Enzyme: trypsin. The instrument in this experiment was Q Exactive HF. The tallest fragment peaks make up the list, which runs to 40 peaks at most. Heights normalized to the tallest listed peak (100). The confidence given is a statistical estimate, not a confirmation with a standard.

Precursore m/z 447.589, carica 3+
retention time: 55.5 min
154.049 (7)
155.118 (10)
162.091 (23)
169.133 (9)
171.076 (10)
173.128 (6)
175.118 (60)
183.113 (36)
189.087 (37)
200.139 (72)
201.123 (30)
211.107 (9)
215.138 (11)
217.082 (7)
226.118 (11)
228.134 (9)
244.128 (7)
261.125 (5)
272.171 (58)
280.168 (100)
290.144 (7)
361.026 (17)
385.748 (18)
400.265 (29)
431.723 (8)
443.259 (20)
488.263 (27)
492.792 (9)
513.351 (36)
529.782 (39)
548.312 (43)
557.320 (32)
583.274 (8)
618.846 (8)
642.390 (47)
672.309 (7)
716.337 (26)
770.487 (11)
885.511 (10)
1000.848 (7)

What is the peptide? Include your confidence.
NLEVDKEIKPR
Confidence in the match: very strong, 99%
Next best: none

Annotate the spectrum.
175.12 → y1
272.17 → y2
400.27 → y3
513.35 → y4
642.39 → y5
770.49 → y6
385.75 → y6^2
885.51 → y7
443.26 → y7^2
492.79 → y8^2
557.32 → y9^2
228.13 → b2
548.31 → y9-H2O^2
211.11 → b2-NH3
200.14 → a2
244.13 → DK internal